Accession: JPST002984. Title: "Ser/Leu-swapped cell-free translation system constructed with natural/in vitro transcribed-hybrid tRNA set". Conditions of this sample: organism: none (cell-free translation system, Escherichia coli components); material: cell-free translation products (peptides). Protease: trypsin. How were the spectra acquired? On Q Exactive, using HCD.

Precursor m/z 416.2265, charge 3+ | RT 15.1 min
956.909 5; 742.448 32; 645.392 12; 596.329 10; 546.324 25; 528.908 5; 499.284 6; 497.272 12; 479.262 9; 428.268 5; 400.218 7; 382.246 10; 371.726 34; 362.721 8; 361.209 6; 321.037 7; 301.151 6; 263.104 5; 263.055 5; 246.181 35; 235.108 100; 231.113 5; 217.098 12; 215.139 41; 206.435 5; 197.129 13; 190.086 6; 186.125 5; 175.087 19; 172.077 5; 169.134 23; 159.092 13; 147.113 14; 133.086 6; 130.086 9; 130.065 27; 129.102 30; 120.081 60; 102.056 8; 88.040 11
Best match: FDELPVGKDVK
Reliability: 99%
Calculated mass: 1245.6605 Da | Precursor mass error: -2.3 ppm | Share of listed intensity explained: 72% | Bonds covered: 8 of 10 | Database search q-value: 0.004 | Residues the ladder does not order: F1-D2, G7-K8
Assigned peaks: {"235.108": "a2", "120.081": "immonium F", "246.181": "y2", "371.726": "y7++", "742.448": "y7", "129.102": "y1-H2O", "546.324": "y5", "169.134": "int PV-CO", "147.113": "y1", "197.129": "int PV", "645.392": "y6", "497.272": "int PVGKD", "88.040": "immonium D", "382.246": "int PVGK", "130.086": "y1-NH3", "362.721": "y7-H2O++", "102.056": "immonium E", "400.218": "int VGKD", "361.209": "y3", "301.151": "int GKD", "263.104": "b2", "428.268": "y8++", "186.125": "int GK"}